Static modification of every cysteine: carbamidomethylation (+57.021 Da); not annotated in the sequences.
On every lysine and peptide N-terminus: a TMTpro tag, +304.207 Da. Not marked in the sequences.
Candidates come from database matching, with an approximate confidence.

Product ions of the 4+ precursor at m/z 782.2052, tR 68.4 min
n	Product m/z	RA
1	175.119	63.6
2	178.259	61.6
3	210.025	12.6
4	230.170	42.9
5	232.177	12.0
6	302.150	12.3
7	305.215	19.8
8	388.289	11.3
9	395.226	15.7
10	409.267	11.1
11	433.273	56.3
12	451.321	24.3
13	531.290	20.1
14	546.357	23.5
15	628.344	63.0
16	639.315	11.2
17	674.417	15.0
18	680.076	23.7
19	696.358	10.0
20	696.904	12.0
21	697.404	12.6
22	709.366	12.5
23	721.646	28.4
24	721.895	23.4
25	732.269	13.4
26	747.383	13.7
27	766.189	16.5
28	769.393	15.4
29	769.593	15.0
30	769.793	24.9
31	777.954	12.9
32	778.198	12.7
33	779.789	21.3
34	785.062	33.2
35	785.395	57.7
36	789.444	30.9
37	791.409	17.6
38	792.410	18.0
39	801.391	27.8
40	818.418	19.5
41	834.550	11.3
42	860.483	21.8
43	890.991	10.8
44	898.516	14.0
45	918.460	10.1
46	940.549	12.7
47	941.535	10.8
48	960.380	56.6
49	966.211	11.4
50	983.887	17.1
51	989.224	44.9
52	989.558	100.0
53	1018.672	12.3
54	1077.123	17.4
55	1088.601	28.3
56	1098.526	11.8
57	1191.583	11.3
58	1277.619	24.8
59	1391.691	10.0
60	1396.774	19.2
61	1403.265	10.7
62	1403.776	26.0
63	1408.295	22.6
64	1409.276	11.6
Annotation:
y1 175.119
cleaved tag 305.215
y4-NH3²⁺ 409.267
b1 433.273
b2 546.357
b3 674.417
y12³⁺ 680.076
parent-NH3⁴⁺ 777.954
y15³⁺ 779.789
b4 789.444
y4 834.550
b5 860.483
b10²⁺ 890.991
y18³⁺ 898.516
y6 1018.672
y13²⁺ 1077.123
b7 1088.601
Candidate sequences: {"QIQDAIDMEKAQQALVQKR": "99%"}
Modifications: only the fixed ones
Formula: C117[13C]21H236N32[15N]6O40S
Precursor mass error: +2.2 ppm
Share of listed intensity explained: 27%
Backbone bonds with an ion: 11 of 18
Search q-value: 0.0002
From protein: ATP synthase peripheral stalk subunit b, mitochondrial (Atp5pb, Q9CQQ7)
Position in protein: 145-163
Precursor neutral mass: 3124.792 Da
Order not shown by the fragments: M8-K10, A11-Q13, A14-L15, V16-K18

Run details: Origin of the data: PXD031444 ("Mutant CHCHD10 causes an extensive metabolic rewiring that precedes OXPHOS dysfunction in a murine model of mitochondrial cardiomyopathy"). The sample was taken from Mus musculus. Recorded for this sample: material: heart. Protease used: trypsin. The measurements used Orbitrap Fusion Lumos as the mass spectrometer and HCD for fragmentation.